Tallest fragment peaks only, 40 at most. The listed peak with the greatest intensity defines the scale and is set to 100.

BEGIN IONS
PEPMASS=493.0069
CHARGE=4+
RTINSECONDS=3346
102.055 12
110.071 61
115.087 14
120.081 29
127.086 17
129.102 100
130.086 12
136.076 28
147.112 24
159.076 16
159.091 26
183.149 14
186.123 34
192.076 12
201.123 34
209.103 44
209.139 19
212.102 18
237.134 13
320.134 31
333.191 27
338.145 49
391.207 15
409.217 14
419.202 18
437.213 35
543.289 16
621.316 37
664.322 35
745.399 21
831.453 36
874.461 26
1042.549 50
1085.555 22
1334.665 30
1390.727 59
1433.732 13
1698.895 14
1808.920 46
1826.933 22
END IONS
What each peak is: 102.055: Imm-E; 110.071: Imm-H; 129.102: y(1)-H2O; 130.086: y(1)-NH3; 136.076: Imm-Y; 147.112: y(1); 159.091: Imm-W; 201.123: a(2); 320.134: internal-EAH-H2O; 333.191: y(2); 338.145: internal-EAH; 409.217: a(4); 419.202: b(4)-H2O; 437.213: b(4); 621.316: y(4); 831.453: y(6); 1042.549: y(8)
Top hit: VEAHVYGK[+42.0106]PNPIC[+57.0215]KWK isolated at M+1
Estimated confidence: fairly confident
Modified residues: acetylation on K8 and carbamidomethylation on C13 | Monoisotopic mass: 1967.0087 Da | Share of listed intensity explained: 52% | Bonds covered: 6 of 15 | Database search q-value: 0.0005

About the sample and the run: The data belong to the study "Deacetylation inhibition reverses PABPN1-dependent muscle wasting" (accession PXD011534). Sample from Mus musculus. The sample: genotype: PABPN1 knockdown (shRNA); extract: acetyl-lysine peptide enrichment. Peptides were produced with trypsin as the protease. These spectra were measured on Q Exactive.